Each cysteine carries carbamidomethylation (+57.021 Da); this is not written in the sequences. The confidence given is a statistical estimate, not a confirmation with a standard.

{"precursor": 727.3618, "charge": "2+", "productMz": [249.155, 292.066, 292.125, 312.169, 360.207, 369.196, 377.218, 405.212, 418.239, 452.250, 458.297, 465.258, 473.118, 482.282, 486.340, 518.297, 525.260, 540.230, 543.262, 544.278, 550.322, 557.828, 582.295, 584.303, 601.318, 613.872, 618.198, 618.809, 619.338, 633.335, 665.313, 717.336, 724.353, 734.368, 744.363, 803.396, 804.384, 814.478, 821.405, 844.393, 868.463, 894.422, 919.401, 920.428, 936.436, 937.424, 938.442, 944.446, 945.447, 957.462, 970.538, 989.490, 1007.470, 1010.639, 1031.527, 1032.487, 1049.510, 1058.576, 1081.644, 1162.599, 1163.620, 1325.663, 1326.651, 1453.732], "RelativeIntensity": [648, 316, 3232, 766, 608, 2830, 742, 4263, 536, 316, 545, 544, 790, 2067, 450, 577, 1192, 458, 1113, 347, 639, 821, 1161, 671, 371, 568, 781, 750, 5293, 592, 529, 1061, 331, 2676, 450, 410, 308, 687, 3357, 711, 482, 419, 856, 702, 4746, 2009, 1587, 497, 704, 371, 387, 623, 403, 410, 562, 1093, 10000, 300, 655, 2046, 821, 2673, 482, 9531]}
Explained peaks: 292.125 b3; 369.196 y3; 377.218 a4; 405.212 b4; 465.258 y4-NH3; 482.282 y4; 518.297 b5; 525.260 y9++; 543.262 b10++; 619.338 y5; 633.335 b6; 717.336 y6-NH3; 734.368 y6; 803.396 y7-H2O; 804.384 y7-NH3; 821.405 y7; 919.401 y8-NH3; 936.436 y8; 1032.487 y9-NH3; 1049.510 y9; 1162.599 y10; 1325.663 y11
Putative IDs:
1) GAYIIDSDHLGHR: 99%
Mods: none; Formula: C63H96N20O20; Precursor error: -1.3 ppm; Bond coverage: 9 of 12; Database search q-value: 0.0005; Protein's organism: Mus musculus; Peptide ends: one end was not made by the enzyme; Residues the ladder does not order: G1-A2, G11-R13

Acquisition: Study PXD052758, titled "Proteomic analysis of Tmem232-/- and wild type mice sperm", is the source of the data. Sample from Mus musculus. Experimental condition: material: sperm from caudal epididymis; time: 8 weeks old; multiplexed genotypes: Tmem232 knockout and wild type. Peptides were generated by digestion with trypsin. Spectra were acquired on timsTOF Pro. Fragment m/z values are singly charged equivalents where a charge could be assigned, and as recorded otherwise.